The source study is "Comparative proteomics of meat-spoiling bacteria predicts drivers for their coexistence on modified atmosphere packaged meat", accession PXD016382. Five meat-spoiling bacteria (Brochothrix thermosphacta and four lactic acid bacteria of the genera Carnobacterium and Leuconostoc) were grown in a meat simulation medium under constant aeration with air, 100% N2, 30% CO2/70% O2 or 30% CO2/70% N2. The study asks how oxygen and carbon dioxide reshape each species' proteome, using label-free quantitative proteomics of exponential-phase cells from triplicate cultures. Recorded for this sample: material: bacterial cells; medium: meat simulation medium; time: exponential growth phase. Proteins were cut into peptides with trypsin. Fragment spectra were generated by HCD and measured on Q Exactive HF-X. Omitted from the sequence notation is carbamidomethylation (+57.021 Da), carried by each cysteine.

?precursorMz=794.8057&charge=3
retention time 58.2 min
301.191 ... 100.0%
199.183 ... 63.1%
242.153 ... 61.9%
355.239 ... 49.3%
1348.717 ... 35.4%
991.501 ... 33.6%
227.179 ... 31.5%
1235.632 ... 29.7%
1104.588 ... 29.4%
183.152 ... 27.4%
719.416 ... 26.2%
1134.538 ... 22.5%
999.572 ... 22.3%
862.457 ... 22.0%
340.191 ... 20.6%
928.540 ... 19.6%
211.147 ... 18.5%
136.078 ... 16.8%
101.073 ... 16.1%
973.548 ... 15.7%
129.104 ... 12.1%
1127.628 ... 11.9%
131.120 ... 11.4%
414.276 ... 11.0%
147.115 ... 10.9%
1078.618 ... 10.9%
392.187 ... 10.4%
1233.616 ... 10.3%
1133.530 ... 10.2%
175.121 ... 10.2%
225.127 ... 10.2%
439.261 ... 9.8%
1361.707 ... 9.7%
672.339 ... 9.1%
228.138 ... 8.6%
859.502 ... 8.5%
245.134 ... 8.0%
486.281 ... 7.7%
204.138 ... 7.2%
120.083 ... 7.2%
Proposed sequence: IIPLEVSSALADQKYNIIIPGK (prob. 0.90)
Precursor mass error: +16.1 ppm; Matched intensity: 41%; Cleavages seen: 6 of 21; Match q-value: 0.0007; Measured neutral mass: 2381.395 Da; Stretches of unproven order: P3-L4, E5-I18
Fragment annotation:
* 147.115 = y1 +K
* 204.138 = y2 +G
* 301.191 = y3 +P
* 414.276 = y4 +I
* 973.548 = y18 2+
* 1078.618 = y20 2+ +PL
* 719.416 = y20 3+
* 227.179 = b2 +II
* 129.104 = y1-H2O
* 199.183 = a2
* 340.191 = int. PLE
* 439.261 = int. PLEV
* 101.073 = imm(Q)
* 136.078 = imm(Y)
Probable second peptide in the scan: LQLMIESQLEMVR, charge 2, m/z 795.43; its peaks: y1 175.121, b2 242.153, b3 355.239, b4 486.281, y7 862.457, y8 991.501, y9 1104.588, y10 1235.632, y11 1348.717